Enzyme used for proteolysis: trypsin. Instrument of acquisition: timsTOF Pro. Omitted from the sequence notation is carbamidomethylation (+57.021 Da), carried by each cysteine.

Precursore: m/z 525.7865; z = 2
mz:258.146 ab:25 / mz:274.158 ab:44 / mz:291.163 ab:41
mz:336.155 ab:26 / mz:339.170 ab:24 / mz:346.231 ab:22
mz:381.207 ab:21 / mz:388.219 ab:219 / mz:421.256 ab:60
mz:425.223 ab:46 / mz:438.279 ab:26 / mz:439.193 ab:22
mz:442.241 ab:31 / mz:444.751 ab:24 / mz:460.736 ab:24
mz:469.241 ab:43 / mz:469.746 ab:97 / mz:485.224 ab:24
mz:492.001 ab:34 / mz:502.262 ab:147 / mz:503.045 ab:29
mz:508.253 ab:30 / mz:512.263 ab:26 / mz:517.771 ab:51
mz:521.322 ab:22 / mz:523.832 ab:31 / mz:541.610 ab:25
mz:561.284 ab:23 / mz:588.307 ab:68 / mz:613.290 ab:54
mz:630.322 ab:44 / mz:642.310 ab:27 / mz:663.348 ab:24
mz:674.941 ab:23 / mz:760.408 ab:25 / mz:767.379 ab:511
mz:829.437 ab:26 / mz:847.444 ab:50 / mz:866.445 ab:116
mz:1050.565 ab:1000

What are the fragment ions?
m/z 291.163: y3 +SGK
m/z 388.219: y4 +P
m/z 502.262: y5 +N
m/z 630.322: y6 +Q
m/z 767.379: y7 +H
m/z 866.445: y8 +V
m/z 469.241: y9(2+) +A
m/z 421.256: b4
m/z 663.348: b6 +QN
m/z 760.408: b7 +P
m/z 847.444: b8 +S
m/z 613.290: y6-NH3
m/z 425.223: y8-NH3(2+)
m/z 460.736: y9-NH3(2+)
m/z 829.437: b8-H2O
m/z 1050.565: precursor

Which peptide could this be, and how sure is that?
IAVHQNPSGK
ID confidence: secure

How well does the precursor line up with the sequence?
The computed m/z is 525.7882; the error is therefore -3.2 ppm.